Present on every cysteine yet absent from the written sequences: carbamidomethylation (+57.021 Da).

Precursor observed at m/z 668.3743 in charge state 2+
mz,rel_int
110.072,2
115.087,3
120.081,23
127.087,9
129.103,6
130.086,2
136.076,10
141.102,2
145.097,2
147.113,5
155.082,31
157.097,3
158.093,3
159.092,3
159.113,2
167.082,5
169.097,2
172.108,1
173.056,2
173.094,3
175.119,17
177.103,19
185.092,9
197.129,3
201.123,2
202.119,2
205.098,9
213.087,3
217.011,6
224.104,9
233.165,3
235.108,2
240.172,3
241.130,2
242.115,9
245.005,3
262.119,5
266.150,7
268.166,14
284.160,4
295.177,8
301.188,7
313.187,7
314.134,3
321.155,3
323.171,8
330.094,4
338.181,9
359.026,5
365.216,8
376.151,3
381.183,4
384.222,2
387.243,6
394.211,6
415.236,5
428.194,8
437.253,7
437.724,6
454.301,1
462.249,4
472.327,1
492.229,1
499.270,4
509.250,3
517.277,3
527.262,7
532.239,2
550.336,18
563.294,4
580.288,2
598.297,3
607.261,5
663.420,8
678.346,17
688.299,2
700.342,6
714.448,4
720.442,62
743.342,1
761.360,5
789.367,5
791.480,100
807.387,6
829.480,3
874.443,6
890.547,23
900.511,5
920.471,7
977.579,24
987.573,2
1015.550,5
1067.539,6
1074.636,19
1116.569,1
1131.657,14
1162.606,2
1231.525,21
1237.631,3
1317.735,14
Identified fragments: 120.081 -> imm F | 127.087 -> int. GP-CO | 136.076 -> imm Y | 155.082 -> int. GP | 157.097 -> int. PS-CO | 158.093 -> y1-NH3 | 167.082 -> int. PS-H2O | 175.119 -> y1 | 177.103 -> a2 | 185.092 -> int. PS | 205.098 -> b2 | 224.104 -> int. GPS-H2O | 242.115 -> int. GPS | 262.119 -> b3 | 266.150 -> int. PSV-H2O | 284.160 -> int. PSV | 321.155 -> y2-NH3 | 338.181 -> y2 | 428.194 -> b5-H2O | 437.253 -> y3 | 527.262 -> b6-H2O | 550.336 -> y4 | 598.297 -> b7-H2O | 663.420 -> y5 | 720.442 -> y6 | 791.480 -> y7 | 890.547 -> y8 | 977.579 -> y9 | 1074.636 -> y10 | 1131.657 -> y11
ID: GFGPSVAGIIVYR 99%
Precursor error: -0.5 ppm | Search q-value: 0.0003 | Organism: Sordaria macrospora | Measured neutral mass: 1334.734 Da | Stretches of unproven order: G1-F2

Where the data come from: Sample origin: Sordaria macrospora. The sample: material: mycelium; medium: Sordaria Westergaard's medium with 50 nM biotin and 40 mg/L arginine; time: 4 days growth; treatment: biotin boost 10 µM, 30 min; extract: biotin affinity purification (Strep-Tactin). The enzyme used for digestion was trypsin. Instrument = Q Exactive HF. Peaks come from MaxQuant's processed lists, in which most multiply charged fragments are given as 1+.